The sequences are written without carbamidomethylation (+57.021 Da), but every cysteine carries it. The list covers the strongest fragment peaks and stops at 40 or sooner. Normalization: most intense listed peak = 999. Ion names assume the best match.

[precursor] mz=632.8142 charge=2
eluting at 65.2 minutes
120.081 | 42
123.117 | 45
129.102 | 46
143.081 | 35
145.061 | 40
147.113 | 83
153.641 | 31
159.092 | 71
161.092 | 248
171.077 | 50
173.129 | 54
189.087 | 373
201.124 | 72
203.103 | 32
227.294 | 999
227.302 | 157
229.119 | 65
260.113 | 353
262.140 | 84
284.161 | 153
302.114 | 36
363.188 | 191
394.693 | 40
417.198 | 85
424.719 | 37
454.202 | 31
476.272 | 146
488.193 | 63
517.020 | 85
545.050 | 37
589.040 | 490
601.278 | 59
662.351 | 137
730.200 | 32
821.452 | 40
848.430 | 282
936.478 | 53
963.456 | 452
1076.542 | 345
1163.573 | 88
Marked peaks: 129.102 y1-H2O | 147.113 y1 | 159.092 W immonium | 161.092 a2 | 171.077 b2-H2O | 173.129 internal-SL-CO | 189.087 b2 | 201.124 internal-SL | 229.119 internal-LD | 262.140 y2 | 284.161 b3-H2O | 302.114 internal-DW | 363.188 y3 | 417.198 b4 | 424.719 y6²⁺ | 476.272 y4 | 488.193 internal-DWW | 601.278 internal-LDWW | 662.351 y5 | 848.430 y6 | 963.456 y7 | 1076.542 y8 | 1163.573 y9
Sequence: TSLDWWITDK
Estimated probability: 99%
Mods: none; Molecular formula: C59H85N13O18; Matched intensity: 56%; Source protein: Lysosome membrane protein 2 (SCARB2, Q14108); Protein positions: 235-244; Organism: Homo sapiens; Order taken from the database: none

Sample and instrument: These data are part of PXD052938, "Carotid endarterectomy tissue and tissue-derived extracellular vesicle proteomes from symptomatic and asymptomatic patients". Organism(s): Homo sapiens. Digestion protease: trypsin. The instrument in this experiment was Orbitrap Exploris 480; ions were fragmented by HCD.